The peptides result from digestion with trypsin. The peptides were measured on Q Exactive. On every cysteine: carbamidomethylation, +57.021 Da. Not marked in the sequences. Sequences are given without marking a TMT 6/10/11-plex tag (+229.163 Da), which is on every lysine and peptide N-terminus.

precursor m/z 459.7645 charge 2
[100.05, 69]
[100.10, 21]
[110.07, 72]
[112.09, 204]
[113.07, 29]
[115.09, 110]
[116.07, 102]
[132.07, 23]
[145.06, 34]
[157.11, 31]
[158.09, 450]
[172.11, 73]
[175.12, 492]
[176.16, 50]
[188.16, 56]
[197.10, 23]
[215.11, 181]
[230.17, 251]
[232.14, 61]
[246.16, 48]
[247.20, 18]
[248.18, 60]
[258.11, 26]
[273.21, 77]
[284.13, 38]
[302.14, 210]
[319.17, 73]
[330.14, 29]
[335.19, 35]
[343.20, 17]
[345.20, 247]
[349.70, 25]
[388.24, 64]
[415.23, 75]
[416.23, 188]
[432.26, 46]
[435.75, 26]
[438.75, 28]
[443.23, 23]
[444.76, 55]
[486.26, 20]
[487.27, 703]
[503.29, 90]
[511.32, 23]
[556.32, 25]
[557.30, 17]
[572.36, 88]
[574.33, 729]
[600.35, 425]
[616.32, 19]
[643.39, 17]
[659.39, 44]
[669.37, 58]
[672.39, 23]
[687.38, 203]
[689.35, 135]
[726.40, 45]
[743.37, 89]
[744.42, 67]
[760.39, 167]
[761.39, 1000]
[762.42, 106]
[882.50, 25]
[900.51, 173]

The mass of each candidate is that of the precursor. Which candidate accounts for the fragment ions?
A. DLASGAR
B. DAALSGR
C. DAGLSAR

DAALSGR, labeled B.

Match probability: 99%
Fragment assignments: 112.09 (immonium R-NH3), 145.06 (internal SG), 157.11 (y1-H2O), 158.09 (y1-NH3), 175.12 (y1), 215.11 (y2-NH3), 230.17 (whole tag), 232.14 (y2), 302.14 (y3-NH3), 319.17 (y3), 343.20 (internal AALS), 345.20 (b1), 388.24 (a2), 415.23 (y4-NH3), 416.23 (b2), 432.26 (y4), 486.26 (y5-NH3), 487.27 (b3), 503.29 (y5), 556.32 (y6-H2O), 557.30 (y6-NH3), 572.36 (a4), 574.33 (y6), 600.35 (b4), 659.39 (a5), 669.37 (b5-H2O), 687.38 (b5), 726.40 (b6-H2O)